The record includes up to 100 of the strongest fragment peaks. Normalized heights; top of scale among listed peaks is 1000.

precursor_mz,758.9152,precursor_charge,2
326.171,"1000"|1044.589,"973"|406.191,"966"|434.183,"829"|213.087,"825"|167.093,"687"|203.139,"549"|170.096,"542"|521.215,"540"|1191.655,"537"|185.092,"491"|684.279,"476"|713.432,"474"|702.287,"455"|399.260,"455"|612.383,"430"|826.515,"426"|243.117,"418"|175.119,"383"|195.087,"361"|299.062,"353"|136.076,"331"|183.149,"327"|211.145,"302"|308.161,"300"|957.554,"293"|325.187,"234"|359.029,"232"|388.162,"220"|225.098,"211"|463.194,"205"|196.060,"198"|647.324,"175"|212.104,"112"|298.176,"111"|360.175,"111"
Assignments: 175.12 y(1) +R; 612.38 y(5); 713.43 y(6) +T; 826.52 y(7) +I; 957.55 y(8) +M; 1044.59 y(9) +S; 1191.66 y(10) +F; 213.09 b(2) +DP; 326.17 b(3) +L; 308.16 b(3)-H2O; 185.09 a(2); 298.18 a(3); 183.15 internal PL-CO; 211.15 internal PL; 212.10 internal PN; 325.19 internal PNI
Best hit: DPLFSMITPNILR
Confidence in the match: 99%
Competing matches: none close
PTMs: none
Chemical formula: C69H113N17O19S
Theoretical neutral mass: 1515.8119 Da
Precursor error: +2.6 ppm
Intensity explained: 46%
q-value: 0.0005
Residues whose order the peaks leave open: D1-P2, P9-L12

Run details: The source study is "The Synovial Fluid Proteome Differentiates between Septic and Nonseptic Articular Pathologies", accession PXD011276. This sample is of Equus caballus origin. Experimental condition: material: synovial fluid; health: healthy; collection: post mortem, abattoir; extract: ProteoMiner low-abundance protein enrichment, on-bead tryptic digest. The protease used was trypsin. Analysis was carried out on Q Exactive.